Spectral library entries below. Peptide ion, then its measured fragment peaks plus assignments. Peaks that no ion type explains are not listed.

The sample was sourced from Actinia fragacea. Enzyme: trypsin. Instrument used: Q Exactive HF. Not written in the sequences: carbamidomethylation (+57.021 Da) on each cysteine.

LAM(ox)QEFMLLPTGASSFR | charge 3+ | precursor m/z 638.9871
'101.071','4' immonium Q;
'102.055','6' immonium E;
'104.053','18' immonium M;
'120.080','42' immonium F;
'157.133','4' a2;
'159.076','3' int TG;
'171.112','10' int PT-CO;
'175.118','7' y1;
'183.149','8' int LP-CO;
'185.128','4' b2;
'199.107','8' int PT;
'199.180','5' int LL-CO;
'211.143','6' int LP;
'227.175','2' int LL;
'276.101','3' int M(ox)Q;
'411.707','28' y8^2;
'476.180','2' int AM(ox)QE;
'496.248','5' y4;
'521.242','2' int EFML;
'567.286','4' y5;
'589.262','6' b5;
'624.306','28' y6;
'672.327','3' b6-CH4SO;
'725.353','27' y7;
'736.333','14' b6;
'803.372','3' b7-CH4SO;
'804.397','14' y8-H2O;
'822.407','100' y8;
'850.346','2' b7-NH3;
'867.370','20' b7;
'916.453','4' b8-CH4SO;
'935.498','3' y9;
'980.448','10' b8
Confidence: very high

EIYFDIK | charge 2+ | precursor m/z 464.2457
'102.055','5' a1;
'120.081','21' immonium F;
'129.102','27' y1-H2O;
'130.086','11' y1-NH3;
'136.075','100' immonium Y;
'147.112','32' y1;
'201.123','6' int DI-CO;
'215.138','44' a2;
'225.123','6' b2-H2O;
'229.118','2' int DI;
'235.107','1' int FD-CO;
'242.186','6' y2-H2O;
'243.133','5' b2;
'249.159','2' int IY-CO;
'260.196','53' y2;
'263.102','5' int FD;
'277.154','1' int IY;
'283.143','14' int YF-CO;
'311.138','9' int YF;
'343.181','4' y5^2;
'357.213','2' y3-H2O;
'375.222','21' y3;
'376.186','1' int FDI;
'388.186','2' b3-H2O;
'426.164','38' int YFD;
'504.281','2' y4-H2O;
'522.290','37' y4;
'539.246','2' int IYFD;
'685.353','41' y5;
'798.440','1' y6
Confidence: very high

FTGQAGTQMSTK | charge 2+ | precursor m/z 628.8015
'101.071','15' immonium Q;
'120.081','78' immonium F;
'129.065','4' int AG;
'129.102','20' y1-H2O;
'130.086','9' y1-NH3;
'147.112','19' y1;
'159.076','8' int TG;
'186.086','22' int GQ;
'221.128','83' a2;
'231.112','15' b2-H2O;
'248.160','10' y2;
'249.123','50' b2;
'257.123','5' int GQA;
'269.124','7' int TGQ-H2O;
'287.134','22' int TGQ;
'288.133','19' b3-H2O;
'335.191','25' y3;
'358.171','11' int TGQA;
'406.207','4' a4;
'434.201','9' b4;
'466.231','22' y4;
'467.226','13' y9-H2O^2;
'487.224','6' b5-H2O;
'505.238','5' b5;
'546.256','5' y11-H2O^2;
'546.752','5' y11-NH3^2;
'577.262','5' y5-NH3;
'594.290','11' y5;
'695.337','16' y6;
'734.346','8' y7-H2O;
'752.358','83' y7;
'805.382','10' y8-H2O;
'823.395','100' y8;
'934.428','12' y9-NH3;
'951.449','6' y9;
'990.462','6' y10-H2O;
'991.452','28' y10-NH3;
'1008.474','93' y10;
'1109.521','15' y11
Confidence: very high

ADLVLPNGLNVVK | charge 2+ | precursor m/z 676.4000
'129.102','17' y1-H2O;
'130.086','11' y1-NH3;
'147.112','17' y1;
'159.076','4' a2;
'187.071','7' b2;
'272.160','7' a3;
'300.154','87' b3;
'328.187','8' int DLV;
'371.228','14' a4;
'382.206','5' int LPNG;
'399.222','30' b4;
'420.749','9' y8^2;
'459.292','7' y4;
'496.249','9' int PNGLN;
'595.318','15' int PNGLNV;
'629.395','5' y6;
'743.436','7' y7;
'823.464','6' y8-NH3;
'840.490','100' y8;
'953.574','40' y9;
'1052.639','8' y10
Confidence: very high

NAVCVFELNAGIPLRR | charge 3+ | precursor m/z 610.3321
'102.055','7' immonium E;
'112.087','3' immonium R-NH3;
'120.081','30' immonium F;
'133.043','9' immonium C(cam);
'158.092','47' a2;
'175.118','26' y1;
'183.148','4' int IP-CO;
'186.087','51' b2;
'211.143','4' int IP;
'215.138','5' int EL-CO;
'225.122','6' int EL-H2O;
'232.111','15' int VC-CO;
'243.133','3' int EL;
'257.160','3' a3;
'260.105','20' int VC;
'267.144','5' b3-H2O;
'268.128','8' b3-NH3;
'268.164','3' int GIP;
'277.117','5' int FE;
'285.154','32' b3;
'376.186','3' int VFE;
'407.173','3' int CVF;
'448.772','4' y8^2;
'505.315','16' y9^2;
'524.328','10' y4-NH3;
'536.216','3' int CVFE;
'541.354','5' y4;
'569.837','11' y10^2;
'643.370','49' y11^2;
'692.904','39' y12^2;
'694.435','3' y6-NH3;
'764.407','5' y13-NH3^2;
'764.912','6' y13-NH3^2 M+1;
'765.474','3' y7-NH3;
'772.918','100' y13^2;
'822.452','42' y14^2;
'857.968','3' y15^2;
'879.509','5' y8-NH3;
'896.535','3' y8;
'992.592','4' y9-NH3;
'1009.618','3' y9;
'1121.634','4' y10-NH3
Confidence: very high